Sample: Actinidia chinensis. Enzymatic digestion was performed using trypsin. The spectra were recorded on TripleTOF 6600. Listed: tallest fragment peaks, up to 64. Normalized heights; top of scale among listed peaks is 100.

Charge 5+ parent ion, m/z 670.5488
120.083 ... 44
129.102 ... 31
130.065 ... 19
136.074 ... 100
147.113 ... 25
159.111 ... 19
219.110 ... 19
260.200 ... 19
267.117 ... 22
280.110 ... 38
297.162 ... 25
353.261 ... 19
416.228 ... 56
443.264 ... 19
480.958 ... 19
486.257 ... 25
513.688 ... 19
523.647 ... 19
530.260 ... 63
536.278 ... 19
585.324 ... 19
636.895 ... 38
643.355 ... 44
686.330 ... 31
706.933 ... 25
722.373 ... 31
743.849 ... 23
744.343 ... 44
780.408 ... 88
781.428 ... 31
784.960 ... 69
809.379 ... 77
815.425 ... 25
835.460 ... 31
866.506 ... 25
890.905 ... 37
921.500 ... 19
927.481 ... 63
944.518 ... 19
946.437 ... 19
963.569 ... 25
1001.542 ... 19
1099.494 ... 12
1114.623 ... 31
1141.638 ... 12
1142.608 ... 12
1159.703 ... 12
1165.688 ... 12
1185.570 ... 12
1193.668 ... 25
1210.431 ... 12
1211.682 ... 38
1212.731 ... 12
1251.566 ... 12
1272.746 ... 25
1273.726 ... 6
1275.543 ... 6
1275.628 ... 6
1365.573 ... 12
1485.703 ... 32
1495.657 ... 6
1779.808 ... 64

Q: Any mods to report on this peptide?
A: No, none.

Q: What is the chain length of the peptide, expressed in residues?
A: Its length is 29 residues.

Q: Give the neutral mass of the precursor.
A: Mass (neutral) 3347.708 Da, computed as (m/z − 1.00728) × 5.

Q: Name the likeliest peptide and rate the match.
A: DLKEHVIKPVIPAQYMDDDTIFHLNPSGR - firm

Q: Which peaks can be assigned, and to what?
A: 120.08 [imm F], 136.07 [imm Y], 416.23 [y4], 480.96 [b13+++], 486.26 [b4], 523.65 [b14+++], 530.26 [y5], 636.90 [b11++], 643.36 [y6], 686.33 [y12++], 722.37 [b6], 743.85 [y13++], 780.41 [y7], 784.96 [b14++], 809.38 [y14++], 835.46 [b7], 866.51 [b15++], 890.91 [y15++], 927.48 [y8], 963.57 [b8], 1159.70 [b10], 1272.75 [b11]

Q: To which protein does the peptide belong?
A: S-adenosylmethionine synthase 2 (SAM2, P50302), residues 209 to 237.

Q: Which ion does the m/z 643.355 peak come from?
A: Peak at m/z 643.355, assigned y6: the last 6 residues (LNPSGR), charge 1+.

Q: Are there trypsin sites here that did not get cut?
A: Total missed: 1 (after K3).

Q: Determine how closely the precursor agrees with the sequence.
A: The m/z should be 670.5467 in theory, so the error is +3.1 ppm.